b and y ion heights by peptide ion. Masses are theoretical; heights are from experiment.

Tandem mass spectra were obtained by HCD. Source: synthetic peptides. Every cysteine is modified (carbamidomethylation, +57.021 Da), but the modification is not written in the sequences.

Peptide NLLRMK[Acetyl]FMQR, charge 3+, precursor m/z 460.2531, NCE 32
1) 175.119   13 y(1)
2) 228.134   5 b(2)
3) 303.178   4 y(2)
4) 434.218   15 y(3)
5) 519.770   30 y(7) 2+
6) 576.312   100 y(8) 2+
7) 581.286   19 y(4)
8) 632.854   19 y(9) 2+
9) 751.392   4 y(5)
10) 882.432   8 y(6)

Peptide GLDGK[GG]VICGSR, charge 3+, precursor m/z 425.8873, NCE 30
1) 171.113   17 b(2)
2) 175.119   8 y(1)
3) 240.105   5 y(4) 2+
4) 262.151   3 y(2)
5) 286.140   3 b(3)
6) 296.647   4 y(5) 2+
7) 319.172   31 y(3)
8) 399.229   5 b(7) 2+
9) 467.250   7 y(7) 2+
10) 479.203   100 y(4)
11) 495.761   3 y(8) 2+
12) 553.275   3 y(9) 2+
13) 585.299   6 b(5)
14) 592.287   70 y(5)
15) 684.367   15 b(6)
16) 691.356   57 y(6)
17) 797.452   2 b(7)

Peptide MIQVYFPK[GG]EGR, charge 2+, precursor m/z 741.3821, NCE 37
1) 175.119   10 y(1)
2) 232.140   15 y(2)
3) 245.132   17 b(2)
4) 350.690   10 y(5) 2+
5) 361.183   6 y(3)
6) 373.190   57 b(3)
7) 424.225   4 y(6) 2+
8) 472.259   7 b(4)
9) 603.321   5 y(4)
10) 700.374   89 y(5)
11) 847.442   60 y(6)
12) 1010.505   100 y(7)
13) 1109.574   53 y(8)
14) 1237.632   28 y(9)
15) 1350.716   2 y(10)

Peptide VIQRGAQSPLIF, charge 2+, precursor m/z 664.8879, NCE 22
1) 166.086   5 y(1)
2) 213.160   3 b(2)
3) 279.170   26 y(2)
4) 341.218   1 b(3)
5) 420.738   4 b(8) 2+
6) 469.264   23 b(9) 2+
7) 489.307   17 y(4)
8) 497.319   2 b(4)
9) 525.806   100 b(10) 2+
10) 558.812   2 y(10) 2+
11) 576.339   9 y(5)
12) 582.348   81 b(11) 2+
13) 625.378   4 b(6)
14) 704.398   1 y(6)
15) 753.437   16 b(7)
16) 840.469   24 b(8)
17) 1050.605   62 b(10)
18) 1116.616   2 y(10)
19) 1163.690   4 b(11)

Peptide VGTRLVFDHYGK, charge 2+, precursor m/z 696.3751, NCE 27
1) 147.113   10 y(1)
2) 204.134   31 y(2)
3) 367.198   54 y(3)
4) 414.246   5 b(4)
5) 504.257   69 y(4)
6) 513.280   77 b(9) 2+
7) 527.330   4 b(5)
8) 594.812   51 b(10) 2+
9) 619.283   7 y(5)
10) 623.322   57 b(11) 2+
11) 626.398   6 b(6)
12) 646.841   3 y(11) 2+
13) 766.352   10 y(6)
14) 773.467   11 b(7)
15) 865.420   5 y(7)
16) 888.494   100 b(8)
17) 978.504   3 y(8)
18) 1025.553   51 b(9)
19) 1188.616   18 b(10)
20) 1245.637   7 b(11)

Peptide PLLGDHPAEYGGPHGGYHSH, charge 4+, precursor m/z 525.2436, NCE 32
1) 156.077   100 y(1)
2) 211.144   50 b(2)
3) 243.109   39 y(2)
4) 317.171   9 b(6) 2+
5) 324.228   5 b(3)
6) 380.168   10 y(3)
7) 401.216   5 b(8) 2+
8) 465.738   6 b(9) 2+
9) 481.233   54 b(14) 3+
10) 489.213   36 y(14) 3+
11) 496.277   19 b(5)
12) 503.218   8 y(10) 2+
13) 534.899   11 y(15) 3+
14) 584.750   16 y(11) 2+
15) 592.249   24 y(17) 3+
16) 600.253   34 y(5)
17) 629.943   89 y(18) 3+
18) 633.336   28 b(6)
19) 648.299   5 b(19) 3+
20) 649.271   18 y(12) 2+
21) 657.274   32 y(6)
22) 667.638   40 y(19) 3+
23) 684.789   28 y(13) 2+
24) 733.316   59 y(14) 2+
25) 778.368   5 b(16) 2+
26) 794.333   6 y(7)
27) 859.900   5 b(17) 2+

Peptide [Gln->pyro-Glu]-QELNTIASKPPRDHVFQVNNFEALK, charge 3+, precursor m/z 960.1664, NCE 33
1) 147.113   35 y(1)
2) 241.082   3 b(2)
3) 260.197   25 y(2)
4) 331.234   25 y(3)
5) 354.166   17 b(3)
6) 460.277   16 y(4)
7) 468.209   17 b(4)
8) 569.257   100 b(5)
9) 607.345   9 y(5)
10) 682.341   12 b(6)
11) 717.373   5 b(13) 2+
12) 721.388   8 y(6)
13) 723.380   3 y(12) 2+
14) 753.378   7 b(7)
15) 785.902   3 b(14) 2+
16) 835.431   21 y(7)
17) 907.471   8 y(15) 2+
18) 908.971   6 b(16) 2+
19) 934.499   21 y(8)
20) 955.997   80 y(16) 2+
21) 973.000   9 b(17) 2+
22) 1020.045   9 y(17) 2+
23) 1022.534   5 b(18) 2+
24) 1062.558   7 y(9)
25) 1063.561   30 y(18) 2+
26) 1079.556   5 b(19) 2+
27) 1099.079   57 y(19) 2+
28) 1136.577   12 b(20) 2+
29) 1155.621   14 y(20) 2+
30) 1206.145   4 y(21) 2+
31) 1209.626   14 y(10)
32) 1274.633   5 b(22) 2+
33) 1310.151   3 b(23) 2+
34) 1445.754   6 y(12)
35) 1910.987   3 y(16)

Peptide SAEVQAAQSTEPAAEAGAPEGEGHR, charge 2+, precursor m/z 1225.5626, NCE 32
1) 159.076   7 b(2)
2) 175.119   8 y(1)
3) 288.119   27 b(3)
4) 312.178   3 y(2)
5) 369.199   13 y(3)
6) 387.187   14 b(4)
7) 498.242   4 y(4)
8) 515.246   8 b(5)
9) 555.263   17 y(5)
10) 586.283   20 b(6)
11) 657.320   16 b(7)
12) 674.816   2 y(14) 2+
13) 684.306   2 y(6)
14) 739.337   2 y(15) 2+
15) 781.359   53 y(7)
16) 785.379   10 b(8)
17) 852.396   9 y(8)
18) 872.411   6 b(9)
19) 897.406   2 y(18) 2+
20) 909.417   20 y(9)
21) 932.925   2 y(19) 2+
22) 968.443   5 y(20) 2+
23) 973.458   2 b(10)
24) 980.454   24 y(10)
25) 1032.473   3 y(21) 2+
26) 1082.007   4 y(22) 2+
27) 1102.501   4 b(11)
28) 1109.497   15 y(11)
29) 1180.534   14 y(12)
30) 1251.571   4 y(13)
31) 1348.624   100 y(14)
32) 1477.667   15 y(15)
33) 1578.714   16 y(16)
34) 1665.746   28 y(17)
35) 1669.766   1 b(18)
36) 1793.805   10 y(18)
37) 1864.842   12 y(19)
38) 1935.879   8 y(20)

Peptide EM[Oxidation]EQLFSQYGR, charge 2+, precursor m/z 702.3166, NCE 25
1) 175.119   4 y(1)
2) 232.140   28 y(2)
3) 277.085   19 b(2)
4) 395.204   32 y(3)
5) 406.128   6 b(3)
6) 499.756   2 y(8) 2+
7) 523.262   21 y(4)
8) 534.186   8 b(4)
9) 564.278   2 y(9) 2+
10) 610.294   96 y(5)
11) 637.795   3 y(10) 2+
12) 647.271   10 b(5)
13) 757.363   100 y(6)
14) 794.339   5 b(6)
15) 870.447   46 y(7)
16) 998.505   16 y(8)
17) 1127.548   27 y(9)